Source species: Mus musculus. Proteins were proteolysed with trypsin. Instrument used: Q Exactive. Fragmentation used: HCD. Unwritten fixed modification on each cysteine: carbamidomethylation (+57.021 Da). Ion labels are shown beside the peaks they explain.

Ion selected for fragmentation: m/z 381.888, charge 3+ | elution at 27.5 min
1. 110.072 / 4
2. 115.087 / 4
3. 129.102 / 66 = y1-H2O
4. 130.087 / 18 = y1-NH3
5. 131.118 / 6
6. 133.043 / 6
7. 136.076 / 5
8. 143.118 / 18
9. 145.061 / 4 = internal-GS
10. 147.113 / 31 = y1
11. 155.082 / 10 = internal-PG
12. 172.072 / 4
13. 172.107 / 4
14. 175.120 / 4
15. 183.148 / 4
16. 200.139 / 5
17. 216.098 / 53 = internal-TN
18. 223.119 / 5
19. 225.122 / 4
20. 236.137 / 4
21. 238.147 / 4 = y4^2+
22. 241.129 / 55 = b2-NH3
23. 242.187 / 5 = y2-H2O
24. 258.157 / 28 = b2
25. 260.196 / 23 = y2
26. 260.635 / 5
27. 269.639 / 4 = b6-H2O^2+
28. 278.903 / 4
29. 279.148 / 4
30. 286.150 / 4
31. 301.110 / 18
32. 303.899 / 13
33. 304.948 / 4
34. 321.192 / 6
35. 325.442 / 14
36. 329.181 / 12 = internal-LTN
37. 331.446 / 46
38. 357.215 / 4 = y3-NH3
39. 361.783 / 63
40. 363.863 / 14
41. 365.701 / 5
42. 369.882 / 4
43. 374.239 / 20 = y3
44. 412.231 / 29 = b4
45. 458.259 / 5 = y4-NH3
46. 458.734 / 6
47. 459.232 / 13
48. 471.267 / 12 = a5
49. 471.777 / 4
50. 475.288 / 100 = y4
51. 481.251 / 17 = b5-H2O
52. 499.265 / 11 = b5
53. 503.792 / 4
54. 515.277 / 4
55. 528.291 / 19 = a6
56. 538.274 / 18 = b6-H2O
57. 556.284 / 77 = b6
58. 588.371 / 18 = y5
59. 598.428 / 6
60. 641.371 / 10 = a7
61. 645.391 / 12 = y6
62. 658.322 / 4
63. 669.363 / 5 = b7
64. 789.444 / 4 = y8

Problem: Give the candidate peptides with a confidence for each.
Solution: TRPGSGLTNIK
Assignment confidence: firm, 99%
Runners-up: n/a

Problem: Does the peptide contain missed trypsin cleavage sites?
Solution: Missed sites: 0.

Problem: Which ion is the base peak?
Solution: m/z 475.288 is identified as y4, representing the last 4 residues (TNIK), charge 1+.

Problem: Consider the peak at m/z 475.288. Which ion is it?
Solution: The identity of the m/z 475.288 peak is y4: the last 4 residues (TNIK), charge 1+.

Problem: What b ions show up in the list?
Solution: b2, b4, b5, b6 and b7.